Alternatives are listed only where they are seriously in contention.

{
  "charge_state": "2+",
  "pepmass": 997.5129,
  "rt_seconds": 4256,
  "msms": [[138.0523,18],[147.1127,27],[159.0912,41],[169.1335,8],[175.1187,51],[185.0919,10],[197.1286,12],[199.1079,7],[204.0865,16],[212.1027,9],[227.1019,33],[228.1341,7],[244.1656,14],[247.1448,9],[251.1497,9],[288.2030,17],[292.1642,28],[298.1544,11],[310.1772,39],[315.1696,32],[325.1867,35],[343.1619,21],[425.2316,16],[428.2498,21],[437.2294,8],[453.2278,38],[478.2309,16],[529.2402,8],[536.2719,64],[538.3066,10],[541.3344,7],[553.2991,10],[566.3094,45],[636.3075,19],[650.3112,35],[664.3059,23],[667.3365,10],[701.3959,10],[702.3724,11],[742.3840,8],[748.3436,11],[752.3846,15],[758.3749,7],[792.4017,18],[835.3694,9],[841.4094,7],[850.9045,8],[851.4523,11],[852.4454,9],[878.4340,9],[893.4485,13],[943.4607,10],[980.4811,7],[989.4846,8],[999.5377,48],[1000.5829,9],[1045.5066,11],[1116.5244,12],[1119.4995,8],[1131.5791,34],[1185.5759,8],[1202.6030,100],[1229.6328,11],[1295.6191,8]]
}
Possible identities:
1. YKGEWKPVQIDNPEYK	0.90
PTMs: none; Calculated monoisotopic mass: 1992.9945 Da; Share of listed intensity explained: 40%; Backbone bonds with an ion: 9 of 15; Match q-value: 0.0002; Observed mass: 1993.011 Da; Stretches of unproven order: Y1-K2, G3-E4, P7-Q9, I10-D11, P13-E14
Assignments: 147.11 is y1, 159.09 is imm(W), 292.16 is b2, 310.18 is y2, 325.19 is internal PVQ, 343.16 is internal IDN, 478.23 is b4, 536.27 is y4, 553.30 is internal PVQID, 650.31 is y5, 664.31 is b5, 667.34 is internal PVQIDN, 792.40 is b6, 878.43 is y7, 1185.58 is y10-NH3, 1202.60 is y10

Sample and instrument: The sample comes from Schistosoma mansoni. Sample details: material: male head; time: adult, 45 days after mouse infection; sex: male. Protease for the digest: trypsin.